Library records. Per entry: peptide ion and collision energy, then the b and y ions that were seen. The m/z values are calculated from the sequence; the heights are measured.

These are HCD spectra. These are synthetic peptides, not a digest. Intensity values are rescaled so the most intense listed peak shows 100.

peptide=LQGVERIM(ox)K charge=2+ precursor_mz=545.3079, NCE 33
#1 147.113 29.0 [y1]
#2 242.150 31.0 [b2]
#3 294.148 6.0 [y2]
#4 299.171 11.0 [b3]
#5 424.737 4.0 [y7++]
#6 488.766 14.0 [y8++]
#7 563.333 6.0 [y4]
#8 683.383 5.0 [b6]
#9 692.376 18.0 [y5]
#10 791.444 8.0 [y6]
#11 796.468 2.0 [b7]
#12 848.466 100.0 [y7]
#13 943.503 3.0 [b8]
#14 976.524 7.0 [y8]

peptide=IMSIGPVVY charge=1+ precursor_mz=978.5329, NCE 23
#1 245.132 2.0 [b2]
#2 281.150 7.0 [y2]
#3 332.164 4.0 [b3]
#4 445.248 4.0 [b4]
#5 477.271 79.0 [y4]
#6 502.269 8.0 [b5]
#7 534.292 100.0 [y5]
#8 599.322 2.0 [b6]
#9 647.376 47.0 [y6]
#10 698.391 39.0 [b7]
#11 734.408 38.0 [y7]
#12 797.459 70.0 [b8]
#13 865.449 3.0 [y8]

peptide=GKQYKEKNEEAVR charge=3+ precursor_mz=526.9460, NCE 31
#1 175.119 17.9 [y1]
#2 186.124 52.6 [b2]
#3 274.187 5.1 [y2]
#4 314.182 23.1 [b3]
#5 345.224 20.5 [y3]
#6 359.180 3.8 [y6++]
#7 423.227 15.4 [y7++]
#8 431.743 10.3 [b7++]
#9 474.267 30.8 [y4]
#10 477.246 5.1 [b4]
#11 487.749 11.5 [y8++]
#12 488.764 12.8 [b8++]
#13 551.796 38.5 [y9++]
#14 553.285 9.0 [b9++]
#15 603.310 33.3 [y5]
#16 605.341 3.8 [b5]
#17 617.807 5.1 [b10++]
#18 633.328 88.5 [y10++]
#19 653.325 3.8 [b11++]
#20 697.357 100.0 [y11++]
#21 702.859 6.4 [b12++]
#22 717.353 43.6 [y6]
#23 734.383 3.8 [b6]
#24 845.448 11.5 [y7]
#25 974.490 16.7 [y8]
#26 1102.585 2.6 [y9]

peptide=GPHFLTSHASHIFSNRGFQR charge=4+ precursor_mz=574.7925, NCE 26
#1 292.140 40.0 [b3]
#2 439.209 40.0 [b4]
#3 474.738 40.0 [b9++]
#4 506.260 40.0 [y8++]
#5 518.254 40.0 [b10++]
#6 562.802 40.0 [y9++]
#7 582.292 40.0 [y15+++]
#8 619.987 60.0 [y16+++]
#9 631.331 40.0 [y10++]
#10 669.010 100.0 [y17+++]
#11 674.847 80.0 [y11++]
#12 710.366 60.0 [y12++]
#13 714.696 60.0 [y18+++]

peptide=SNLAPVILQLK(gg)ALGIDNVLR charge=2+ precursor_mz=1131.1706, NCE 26
#1 175.119 5.0 [y1]
#2 202.082 7.0 [b2]
#3 315.166 29.0 [b3]
#4 386.203 20.0 [b4]
#5 501.314 9.0 [y4]
#6 582.325 7.0 [b6]
#7 616.341 10.0 [y5]
#8 695.409 10.0 [b7]
#9 783.970 4.0 [y13++]
#10 786.447 36.0 [y7]
#11 808.493 7.0 [b8]
#12 899.531 15.0 [y8]
#13 936.551 6.0 [b9]
#14 938.573 100.0 [y16++]
#15 970.568 27.0 [y9]
#16 974.091 24.0 [y17++]
#17 1030.633 3.0 [y18++]
#18 1049.635 11.0 [b10]
#19 1212.706 30.0 [y10]
#20 1291.773 6.0 [b11]
#21 1325.790 22.0 [y11]
#22 1362.810 5.0 [b12]
#23 1453.849 22.0 [y12]
#24 1475.894 7.0 [b13]
#25 1566.933 24.0 [y13]
#26 1646.000 4.0 [b15]
#27 1680.017 8.0 [y14]
#28 1876.138 21.0 [y16]

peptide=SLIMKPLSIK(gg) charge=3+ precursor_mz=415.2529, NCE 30
#1 201.123 84.0 [b2]
#2 261.156 100.0 [y1]
#3 314.207 14.0 [b3]
#4 336.208 2.0 [y5++]
#5 374.240 29.0 [y2]
#6 400.255 2.0 [y6++]
#7 445.248 3.0 [b4]
#8 461.272 23.0 [y3]
#9 492.302 43.0 [b9++]
#10 573.343 4.0 [b5]
#11 574.356 5.0 [y4]
#12 670.396 17.0 [b6]
#13 671.409 65.0 [y5]
#14 783.480 12.0 [b7]
#15 799.504 39.0 [y6]
#16 930.544 24.0 [y7]

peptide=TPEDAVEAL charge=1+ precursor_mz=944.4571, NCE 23
#1 199.108 2.0 [b2]
#2 328.150 5.0 [b3]
#3 332.182 2.0 [y3]
#4 431.250 1.0 [y4]
#5 443.177 11.0 [b4]
#6 502.287 1.0 [y5]
#7 514.214 42.0 [b5]
#8 613.283 99.0 [b6]
#9 617.314 3.0 [y6]
#10 742.325 100.0 [b7]
#11 746.357 2.0 [y7]
#12 813.362 96.0 [b8]
#13 843.409 3.0 [y8]

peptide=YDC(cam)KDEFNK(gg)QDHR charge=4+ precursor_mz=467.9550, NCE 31
#1 156.593 10.0 [y2++]
#2 175.119 24.0 [y1]
#3 214.106 2.0 [y3++]
#4 278.135 3.0 [y4++]
#5 279.098 13.0 [b2]
#6 312.178 81.0 [y2]
#7 341.629 2.0 [b5++]
#8 353.509 2.0 [y7+++]
#9 399.204 21.0 [y5++]
#10 406.150 1.0 [b6++]
#11 427.205 27.0 [y3]
#12 439.128 3.0 [b3]
#13 456.226 23.0 [y6++]
#14 477.564 5.0 [y10+++]
#15 529.760 25.0 [y7++]
#16 530.907 76.0 [y11+++]
#17 555.263 39.0 [y4]
#18 569.250 100.0 [y12+++]
#19 594.281 16.0 [y8++]
#20 651.795 42.0 [y9++]
#21 682.250 3.0 [b5]
#22 715.842 31.0 [y10++]
#23 795.858 3.0 [y11++]
#24 797.401 9.0 [y5]
#25 811.293 5.0 [b6]
#26 911.444 4.0 [y6]

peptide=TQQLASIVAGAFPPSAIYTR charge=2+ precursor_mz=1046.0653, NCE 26
#1 175.119 2.0 [y1]
#2 230.114 3.0 [b2]
#3 276.167 3.0 [y2]
#4 358.172 9.0 [b3]
#5 439.230 8.0 [y3]
#6 471.256 8.0 [b4]
#7 542.293 10.0 [b5]
#8 552.314 4.0 [y4]
#9 623.351 2.0 [y5]
#10 629.325 6.0 [b6]
#11 710.383 3.0 [y6]
#12 742.409 10.0 [b7]
#13 807.436 5.0 [y7]
#14 841.478 13.0 [b8]
#15 904.489 100.0 [y8]
#16 912.515 12.0 [b9]
#17 931.512 1.0 [y18++]
#18 969.536 6.0 [b10]
#19 1040.573 16.0 [b11]
#20 1051.557 39.0 [y9]
#21 1122.594 13.0 [y10]
#22 1179.616 49.0 [y11]
#23 1187.642 12.0 [b12]
#24 1250.653 37.0 [y12]
#25 1349.721 34.0 [y13]
#26 1462.805 4.0 [y14]
#27 1549.837 7.0 [y15]
#28 1620.874 3.0 [y16]